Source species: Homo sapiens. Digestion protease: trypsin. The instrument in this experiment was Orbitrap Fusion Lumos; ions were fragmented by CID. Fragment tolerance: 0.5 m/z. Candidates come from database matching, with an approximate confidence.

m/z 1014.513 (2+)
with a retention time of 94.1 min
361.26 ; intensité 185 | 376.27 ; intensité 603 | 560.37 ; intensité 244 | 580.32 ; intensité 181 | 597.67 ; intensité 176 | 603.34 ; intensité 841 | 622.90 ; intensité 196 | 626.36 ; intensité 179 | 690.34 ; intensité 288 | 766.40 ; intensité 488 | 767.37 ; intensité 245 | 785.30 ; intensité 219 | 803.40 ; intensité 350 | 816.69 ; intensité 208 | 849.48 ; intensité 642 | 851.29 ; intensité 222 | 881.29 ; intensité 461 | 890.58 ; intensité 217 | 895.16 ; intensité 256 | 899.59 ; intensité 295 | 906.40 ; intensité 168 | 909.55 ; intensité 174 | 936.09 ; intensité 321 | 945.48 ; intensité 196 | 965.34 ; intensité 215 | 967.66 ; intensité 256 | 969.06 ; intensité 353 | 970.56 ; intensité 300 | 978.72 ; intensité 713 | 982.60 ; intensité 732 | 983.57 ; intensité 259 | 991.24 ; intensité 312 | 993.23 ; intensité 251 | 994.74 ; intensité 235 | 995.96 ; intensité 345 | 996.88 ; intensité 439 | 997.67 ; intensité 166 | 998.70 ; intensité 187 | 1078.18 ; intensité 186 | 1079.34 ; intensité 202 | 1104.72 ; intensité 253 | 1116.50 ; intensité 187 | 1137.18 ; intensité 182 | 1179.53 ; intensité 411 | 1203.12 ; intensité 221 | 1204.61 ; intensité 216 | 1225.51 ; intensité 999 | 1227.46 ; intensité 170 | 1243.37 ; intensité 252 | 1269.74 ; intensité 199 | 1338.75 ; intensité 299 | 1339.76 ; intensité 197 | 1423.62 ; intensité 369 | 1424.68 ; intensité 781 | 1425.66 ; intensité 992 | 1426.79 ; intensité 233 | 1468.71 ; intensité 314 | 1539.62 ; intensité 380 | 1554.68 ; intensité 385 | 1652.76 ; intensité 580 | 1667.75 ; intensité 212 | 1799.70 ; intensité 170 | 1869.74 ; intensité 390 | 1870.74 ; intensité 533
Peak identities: 361.26 b1, 376.27 y1, 560.37 y3, 603.34 b3, 690.34 b4, 785.30 b5-H2O, 803.40 b5, 849.48 y5, 890.58 b6, 1179.53 b8, 1225.51 y8, 1338.75 y9, 1339.76 y9 13C, 1425.66 y10, 1426.79 y10 13C, 1468.71 b10, 1539.62 b11, 1554.68 y11, 1652.76 b12, 1667.75 y12
Hits:
- (tmt)-MLESLSC(cam)EC(cam)EAIK(tmt) (prob. 0.99)
Mods: a TMT 6/10/11-plex tag on the N-terminus, carbamidomethylation on C7, carbamidomethylation on C9 and a TMT 6/10/11-plex tag on K13
Formula: C79[13C]8H148N18[15N]2O28S3
Monoisotopic mass: 2027.0143 Da
Backbone bonds with an ion: 10 of 12
Protein: Protein Spindly (SPDL1, Q96EA4)
Location: 72-84
Taxon: Homo sapiens
Measured neutral mass: 2027.011 Da
Order not shown by the fragments: C7-E8, C9-E10